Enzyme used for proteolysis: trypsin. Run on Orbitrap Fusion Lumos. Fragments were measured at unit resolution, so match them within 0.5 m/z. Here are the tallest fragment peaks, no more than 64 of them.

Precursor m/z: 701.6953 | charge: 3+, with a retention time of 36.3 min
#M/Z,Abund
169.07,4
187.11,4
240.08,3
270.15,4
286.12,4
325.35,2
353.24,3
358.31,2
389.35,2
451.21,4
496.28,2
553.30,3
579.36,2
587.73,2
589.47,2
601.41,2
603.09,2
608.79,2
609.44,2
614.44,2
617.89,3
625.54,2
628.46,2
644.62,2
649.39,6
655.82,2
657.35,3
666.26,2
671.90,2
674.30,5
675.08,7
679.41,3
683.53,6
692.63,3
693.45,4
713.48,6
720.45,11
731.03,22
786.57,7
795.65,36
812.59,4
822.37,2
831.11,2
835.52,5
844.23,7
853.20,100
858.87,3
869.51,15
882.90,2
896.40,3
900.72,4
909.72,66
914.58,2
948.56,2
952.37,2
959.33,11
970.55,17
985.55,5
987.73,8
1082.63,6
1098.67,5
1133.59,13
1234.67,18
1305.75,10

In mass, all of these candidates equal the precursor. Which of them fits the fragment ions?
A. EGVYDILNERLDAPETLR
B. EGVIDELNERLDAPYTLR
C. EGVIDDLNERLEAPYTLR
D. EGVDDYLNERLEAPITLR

Answer: B

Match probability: 99%
Fragment annotation: y14^2 853.20 | y15^2 909.72 | y13^2 795.65 | y12^2 731.03 | y16^2 959.33 | y6 720.45 | y17^2 987.73 | y5 649.39 | y11^2 674.30 | y7 835.52 | b2 187.11 | b3 286.12 | b2-18 169.07 | y2-18 270.15 | b12^2 692.63 | b5-18 496.28 | y8 948.56 | y3 389.35